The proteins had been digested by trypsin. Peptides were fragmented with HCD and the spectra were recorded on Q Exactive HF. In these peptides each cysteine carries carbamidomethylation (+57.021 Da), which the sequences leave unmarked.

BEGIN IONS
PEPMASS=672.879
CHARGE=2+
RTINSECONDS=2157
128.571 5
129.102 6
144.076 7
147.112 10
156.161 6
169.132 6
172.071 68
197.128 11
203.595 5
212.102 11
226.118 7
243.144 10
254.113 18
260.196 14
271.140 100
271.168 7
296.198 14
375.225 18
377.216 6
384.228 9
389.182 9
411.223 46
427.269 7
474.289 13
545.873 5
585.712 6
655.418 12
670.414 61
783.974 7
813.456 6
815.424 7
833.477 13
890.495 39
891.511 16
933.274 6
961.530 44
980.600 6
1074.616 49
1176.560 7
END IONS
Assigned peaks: b3 (271.140) | b2 (172.071) | y6 (670.414) | y10 (1074.616) | int(PVVD) (411.223) | y9 (961.530) | y8 (890.495) | b3-NH3 (254.113) | y3 (375.225) | y2 (260.196) | int(PVV) (296.198) | y4 (474.289) | y7 (833.477) | int(PV) (197.128) | y1 (147.112) | a3 (243.144) | int(AGYP) (389.182) | b4 (384.228) | a2 (144.076) | int(PV-CO) (169.132) | y1-H2O (129.102)
ID: NGVLAGYPVVDIK [99%]
Mods: none
Molecular formula: C62H101N15O18
Monoisotopic mass: 1343.7449 Da
Cleavages seen: 10 of 12
Precursor neutral mass: 1343.743 Da
Residues whose order the peaks leave open: N1-G2, P8-V9